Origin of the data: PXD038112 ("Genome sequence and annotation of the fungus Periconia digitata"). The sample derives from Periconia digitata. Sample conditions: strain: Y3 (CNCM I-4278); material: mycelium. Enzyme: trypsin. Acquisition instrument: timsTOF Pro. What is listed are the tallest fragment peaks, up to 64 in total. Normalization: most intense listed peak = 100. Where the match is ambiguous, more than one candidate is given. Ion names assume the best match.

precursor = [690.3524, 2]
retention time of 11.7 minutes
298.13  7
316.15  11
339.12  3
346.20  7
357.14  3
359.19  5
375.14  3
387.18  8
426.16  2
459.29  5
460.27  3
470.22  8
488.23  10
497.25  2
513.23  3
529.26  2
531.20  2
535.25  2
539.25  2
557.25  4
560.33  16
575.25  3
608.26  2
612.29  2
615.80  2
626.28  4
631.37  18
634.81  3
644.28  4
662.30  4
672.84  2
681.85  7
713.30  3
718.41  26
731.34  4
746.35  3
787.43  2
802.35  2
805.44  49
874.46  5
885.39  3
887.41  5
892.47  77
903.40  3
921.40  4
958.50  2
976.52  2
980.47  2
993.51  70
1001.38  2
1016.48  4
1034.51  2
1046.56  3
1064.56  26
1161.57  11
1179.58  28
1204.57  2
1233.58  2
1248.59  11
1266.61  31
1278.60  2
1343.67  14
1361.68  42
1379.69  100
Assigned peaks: 298.13 b3-H2O | 316.15 b3 | 346.20 y3 | 359.19 a4 | 387.18 b4 | 459.29 y4 | 470.22 b5-H2O | 488.23 b5 | 497.25 y10²⁺ | 557.25 b6-H2O | 560.33 y5 | 575.25 b6 | 631.37 y6 | 644.28 b7-H2O | 662.30 b7 | 681.85 precursor-NH3²⁺ | 718.41 y7 | 787.43 y8-H2O | 802.35 b9-H2O | 805.44 y8 | 874.46 y9-H2O | 892.47 y9 | 903.40 b10-H2O | 921.40 b10 | 993.51 y10 | 1016.48 b11-H2O | 1034.51 b11 | 1046.56 y11-H2O | 1064.56 y11 | 1161.57 y12-H2O | 1179.58 y12 | 1233.58 b13 | 1248.59 y13-H2O | 1266.61 y13 | 1379.69 precursor
Leading candidate: ISDATSSSATLAQK
How sure: near certain, 99%
Mods: none
Formula: C56H98N16O24
Mass error: -2.7 ppm
Share of listed intensity explained: 82%
Protein: DUF1690-domain-containing protein (PDIGIT_LOCUS12693, A0A9W4UMP8)
Location: 97-110
Species: Periconia digitata
Residues whose order the peaks leave open: A12-Q13